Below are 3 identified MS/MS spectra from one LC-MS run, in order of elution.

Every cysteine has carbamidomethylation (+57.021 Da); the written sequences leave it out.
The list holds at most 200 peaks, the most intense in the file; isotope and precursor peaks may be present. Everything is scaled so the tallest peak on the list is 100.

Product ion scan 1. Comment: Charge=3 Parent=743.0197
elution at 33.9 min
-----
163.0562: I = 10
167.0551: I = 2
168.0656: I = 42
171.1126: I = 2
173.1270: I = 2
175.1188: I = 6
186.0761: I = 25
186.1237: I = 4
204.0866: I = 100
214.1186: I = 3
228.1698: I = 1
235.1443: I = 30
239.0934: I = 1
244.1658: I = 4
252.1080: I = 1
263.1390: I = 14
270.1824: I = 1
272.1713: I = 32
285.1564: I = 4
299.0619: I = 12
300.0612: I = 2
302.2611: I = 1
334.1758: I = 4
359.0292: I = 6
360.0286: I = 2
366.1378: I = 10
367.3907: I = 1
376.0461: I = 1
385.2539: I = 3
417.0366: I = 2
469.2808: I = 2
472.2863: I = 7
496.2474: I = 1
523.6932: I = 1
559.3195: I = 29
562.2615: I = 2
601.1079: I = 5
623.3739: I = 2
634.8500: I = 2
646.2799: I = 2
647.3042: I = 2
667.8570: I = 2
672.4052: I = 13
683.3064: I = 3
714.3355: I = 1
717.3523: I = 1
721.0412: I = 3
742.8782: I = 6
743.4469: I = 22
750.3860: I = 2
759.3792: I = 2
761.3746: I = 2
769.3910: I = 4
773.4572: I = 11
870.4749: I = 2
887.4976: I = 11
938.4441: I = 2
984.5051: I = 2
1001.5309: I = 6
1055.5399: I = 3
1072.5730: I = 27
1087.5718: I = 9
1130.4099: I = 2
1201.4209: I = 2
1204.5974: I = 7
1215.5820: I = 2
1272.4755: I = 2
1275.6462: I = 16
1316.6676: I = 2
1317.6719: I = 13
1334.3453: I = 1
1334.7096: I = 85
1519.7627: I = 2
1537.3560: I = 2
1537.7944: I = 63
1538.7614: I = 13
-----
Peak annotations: y1 +R 175.12; y2 +P 272.17; y3 +I 385.25; y4 +S 472.29; y5 +S 559.32; y6 +L 672.41; y7 +T 773.46; y8 +N 887.50; y9 +N 1001.53; y10 +A 1072.57; b2 +YV 263.14; b3 +A 334.18; b5 +NN 562.26; y8-NH3 870.47; y9-NH3 984.51; y10-NH3 1055.54; b6-NH3 646.28; a2 235.14; HexNAc-2H2O oxonium 168.07; HexNAc-H2O oxonium 186.08; HexNAc oxonium 204.09; HexHexNAc oxonium 366.14; Y0^2 667.86; Y1^2 769.39; Y0 1334.71; Y1 1537.79; internal-VA 171.11; internal-VAN 285.16
Best match: YVANNTLSSIPR with an N-glycan of about 892 Da, composition not settled
ID confidence: 90%
Competing matches: none close
Measured neutral mass: 2226.037 Da

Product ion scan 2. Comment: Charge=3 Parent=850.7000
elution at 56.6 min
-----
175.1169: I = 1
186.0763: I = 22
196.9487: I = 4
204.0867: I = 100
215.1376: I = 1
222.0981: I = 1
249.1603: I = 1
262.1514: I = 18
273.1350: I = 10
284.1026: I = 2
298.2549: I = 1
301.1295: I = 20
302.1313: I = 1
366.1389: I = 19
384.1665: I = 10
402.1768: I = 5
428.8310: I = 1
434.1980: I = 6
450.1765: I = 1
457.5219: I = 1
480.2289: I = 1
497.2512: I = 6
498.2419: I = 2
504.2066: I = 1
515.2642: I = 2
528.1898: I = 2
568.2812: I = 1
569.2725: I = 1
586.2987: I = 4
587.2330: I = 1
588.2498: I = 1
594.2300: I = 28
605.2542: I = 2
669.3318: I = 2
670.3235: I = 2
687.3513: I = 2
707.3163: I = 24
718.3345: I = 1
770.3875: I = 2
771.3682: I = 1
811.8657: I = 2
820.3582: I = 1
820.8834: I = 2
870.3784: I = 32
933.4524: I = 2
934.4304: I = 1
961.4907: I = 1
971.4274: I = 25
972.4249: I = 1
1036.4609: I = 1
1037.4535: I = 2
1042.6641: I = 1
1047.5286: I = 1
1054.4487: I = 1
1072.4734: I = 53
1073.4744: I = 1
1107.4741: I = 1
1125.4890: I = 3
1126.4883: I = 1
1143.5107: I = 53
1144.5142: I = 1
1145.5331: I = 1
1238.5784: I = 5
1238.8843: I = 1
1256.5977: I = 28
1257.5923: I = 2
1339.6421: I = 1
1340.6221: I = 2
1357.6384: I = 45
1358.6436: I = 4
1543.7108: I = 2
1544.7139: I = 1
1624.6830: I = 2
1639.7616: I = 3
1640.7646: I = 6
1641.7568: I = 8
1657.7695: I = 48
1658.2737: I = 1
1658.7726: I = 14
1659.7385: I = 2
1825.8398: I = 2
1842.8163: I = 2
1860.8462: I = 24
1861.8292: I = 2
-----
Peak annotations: y1 +R 175.12; y2 +S 262.15; y4 +GD 434.20; y5 +C 594.23; y6 +I 707.32; y7 +Y 870.38; y8 +T 971.43; y9 +T 1072.47; y10 +A 1143.51; y11 +L 1256.60; y12 +T 1357.64; y13 +W 1543.71; b2 +NW 301.13; b3 +T 402.18; b4 +L 515.26; b5 +A 586.30; b6 +T 687.35; y10-H2O 1125.49; y11-H2O 1238.58; y12-H2O 1339.64; y12-NH3 1340.62; b2-NH3 284.10; b3-H2O 384.17; b4-H2O 497.25; b5-H2O 568.28; b5-NH3 569.27; b6-H2O 669.33; b6-NH3 670.32; b7-H2O 770.39; b7-NH3 771.37; b8-H2O 933.45; b8-NH3 934.43; a2 273.14; HexNAc-H2O oxonium 186.08; HexNAc oxonium 204.09; HexHexNAc oxonium 366.14; Hex2HexNAc oxonium 528.19; Y0 1657.77; Y1 1860.85; internal-TL 215.14; b2 M+1 302.13; y8 M+1 972.42; y9 M+1 1073.47; y10-H2O M+1 1126.49; y10 M+1 1144.51; y11 M+1 1257.59; y12 M+1 1358.64; y13 M+1 1544.71; Y0 M+1 1658.77
Best match: N[Glycan:HexNAc2Hex3]WTLATTYICGDSR
ID confidence: 90%
Competing matches: none close
PTMs: an N-glycan of composition HexNAc2Hex3 on N1; Measured neutral mass: 2549.078 Da

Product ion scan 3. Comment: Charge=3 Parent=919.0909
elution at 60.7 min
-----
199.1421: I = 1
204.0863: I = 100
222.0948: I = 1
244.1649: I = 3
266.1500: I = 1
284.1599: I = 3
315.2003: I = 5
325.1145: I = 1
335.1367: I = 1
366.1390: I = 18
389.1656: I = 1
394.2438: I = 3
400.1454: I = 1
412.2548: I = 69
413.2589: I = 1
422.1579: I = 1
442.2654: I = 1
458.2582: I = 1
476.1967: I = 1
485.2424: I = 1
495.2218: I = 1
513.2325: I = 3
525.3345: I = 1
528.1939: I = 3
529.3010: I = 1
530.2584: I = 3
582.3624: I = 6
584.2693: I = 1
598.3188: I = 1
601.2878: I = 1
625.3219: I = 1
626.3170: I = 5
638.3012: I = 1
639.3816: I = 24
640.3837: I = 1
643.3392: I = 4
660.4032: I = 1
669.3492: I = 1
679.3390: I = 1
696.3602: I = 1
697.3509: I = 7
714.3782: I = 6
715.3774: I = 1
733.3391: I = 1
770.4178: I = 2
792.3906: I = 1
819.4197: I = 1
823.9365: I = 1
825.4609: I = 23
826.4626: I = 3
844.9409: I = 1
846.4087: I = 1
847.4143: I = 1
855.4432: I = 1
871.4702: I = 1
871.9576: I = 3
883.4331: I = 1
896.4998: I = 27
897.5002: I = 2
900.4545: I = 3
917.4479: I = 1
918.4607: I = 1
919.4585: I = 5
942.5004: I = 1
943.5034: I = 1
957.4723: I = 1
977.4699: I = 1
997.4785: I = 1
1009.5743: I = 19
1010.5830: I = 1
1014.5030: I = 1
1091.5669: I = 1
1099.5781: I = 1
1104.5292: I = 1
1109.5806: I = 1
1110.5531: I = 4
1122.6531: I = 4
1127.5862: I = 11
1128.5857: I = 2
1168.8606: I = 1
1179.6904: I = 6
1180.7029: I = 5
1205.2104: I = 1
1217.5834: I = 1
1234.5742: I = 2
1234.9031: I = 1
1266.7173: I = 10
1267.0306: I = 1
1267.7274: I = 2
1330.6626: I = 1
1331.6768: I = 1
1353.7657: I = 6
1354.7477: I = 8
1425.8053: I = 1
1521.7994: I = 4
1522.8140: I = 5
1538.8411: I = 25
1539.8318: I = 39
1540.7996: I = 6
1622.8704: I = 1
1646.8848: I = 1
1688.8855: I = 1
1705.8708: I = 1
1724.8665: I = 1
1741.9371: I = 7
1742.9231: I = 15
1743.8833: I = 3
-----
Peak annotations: y3 +PAK 315.20; y4 +P 412.25; y5 +L 525.33; y6 +G 582.36; y7 +G 639.38; y8 +W 825.46; y9 +A 896.50; y10 +L 1009.57; y11 +L 1122.65; y12 +G 1179.69; y13 +S 1266.72; y14 +S 1353.77; b6 530.26; b7 +L 643.34; b8 +A 714.38; b9 +W 900.45; b10 +G 957.47; b11 +G 1014.50; b12 +L 1127.59; y4-H2O 394.24; b6-NH3 513.23; b7-NH3 626.32; b8-NH3 697.35; b9-NH3 883.43; b12-H2O 1109.58; b12-NH3 1110.55; HexNAc oxonium 204.09; HexHexNAc oxonium 366.14; Hex2HexNAc oxonium 528.19; Y1^2 871.47; Y0 1538.84; Y1 1741.94; internal-PPA 266.15; y4 M+1 413.26; y7 M+1 640.38; b8 M+1 715.38; y8 M+1 826.46; y9 M+1 897.50; y10 M+1 1010.58; b12 M+1 1128.59; y12 M+1 1180.70; y13 M+1 1267.73; Y0 M+1 1539.83
Best match: N[Glycan:HexNAc2Hex5]ASSGLLAWGGLPPAK
ID confidence: 90%
Competing matches: none close
PTMs: an N-glycan of composition HexNAc2Hex5 on N1; Measured neutral mass: 2754.251 Da

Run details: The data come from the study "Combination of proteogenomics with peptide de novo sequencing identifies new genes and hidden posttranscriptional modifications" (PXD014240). Sample from Sordaria macrospora. The sample: strain: R19027 (wild type); genotype: wild type; genome: PRJNA391581; material: mycelium; time: 7 days; medium: BMM liquid medium; method: trypsin digestion, pH 8. The proteins were cleaved with trypsin.